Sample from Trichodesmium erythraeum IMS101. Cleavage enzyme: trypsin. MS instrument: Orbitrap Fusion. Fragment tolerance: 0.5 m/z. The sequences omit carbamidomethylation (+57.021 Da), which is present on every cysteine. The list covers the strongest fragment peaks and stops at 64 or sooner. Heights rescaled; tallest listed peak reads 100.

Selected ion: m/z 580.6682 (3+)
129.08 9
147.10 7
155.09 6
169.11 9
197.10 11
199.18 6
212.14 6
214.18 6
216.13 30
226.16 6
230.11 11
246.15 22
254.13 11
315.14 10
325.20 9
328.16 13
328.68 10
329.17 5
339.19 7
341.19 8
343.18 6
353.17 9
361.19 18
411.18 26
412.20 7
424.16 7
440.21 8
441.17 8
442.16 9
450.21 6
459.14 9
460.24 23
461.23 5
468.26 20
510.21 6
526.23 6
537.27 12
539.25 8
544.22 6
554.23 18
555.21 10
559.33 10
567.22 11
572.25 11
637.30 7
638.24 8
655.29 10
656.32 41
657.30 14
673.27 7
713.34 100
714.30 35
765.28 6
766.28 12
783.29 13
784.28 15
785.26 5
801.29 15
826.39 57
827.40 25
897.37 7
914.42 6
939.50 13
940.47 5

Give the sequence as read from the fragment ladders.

For the precursor at m/z 580.6682 in charge state 3+, the neutral mass is 1738.983 Da.

y series from the C-terminal end, starting value H2O + H+ (19.018):
y1 147.10: +128.08 = K/Q
y2 246.15: +99.05 = V
y3 361.19: +115.04 = D
y4 460.24: +99.05 = V
y5 559.33: +99.09 = V
y6 656.32: +96.99 = P
y7 713.34: +57.02 = G
y8 826.39: +113.05 = L/I
y9 939.50: +113.11 = L/I
Going from the last y ion to the whole peptide (MH+): 800.49 = an open gap

Start at 1.007 (a proton) and follow the b series from the N-terminus:
b2 216.13: +215.12 = perhaps K/Q + S, or N + T (order unknown)
b3 315.14: +99.01 = V
b5 459.14: +144.00 = perhaps G + S (order unknown)
b6 572.25: +113.11 = L/I
b7 673.27: +101.02 = T
b8 801.29: +128.02 = K/Q
b9 914.42: +113.13 = L/I

Together the steps give (215.12 Da)V(144.00 Da)LT(K/Q)LLGPVVDV(K/Q), with each open stretch written as its mass. Mass does not tell L from I, so L stands for either.

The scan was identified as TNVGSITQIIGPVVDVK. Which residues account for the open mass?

215.12 = TN (calculated 215.091)
144.00 = GS (calculated 144.053)
Total: 1738.983 Da calculated, 1738.983 Da from the precursor.

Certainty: almost certain, 99%
Peak identities: 129.08 [y1-H2O]; 147.10 [y1]; 216.13 [b2]; 246.15 [y2]; 315.14 [b3]; 328.68 [y6(2+)]; 343.18 [y3-H2O]; 361.19 [y3]; 442.16 [b5-NH3 or y4-H2O]; 459.14 [b5]; 460.24 [y4]; 544.22 [a6]; 554.23 [b6-H2O]; 559.33 [y5]; 572.25 [b6]; 638.24 [y6-H2O]; 655.29 [b7-H2O]; 656.32 [y6]; 657.30 [y6 13C]; 673.27 [b7]; 713.34 [y7]; 714.30 [y7 13C]; 783.29 [b8-H2O]; 784.28 [b8-NH3]; 785.26 [b8-NH3 13C]; 801.29 [b8]; 826.39 [y8]; 827.40 [y8 13C]; 897.37 [b9-NH3]; 914.42 [b9]; 939.50 [y9]; 940.47 [y9 13C]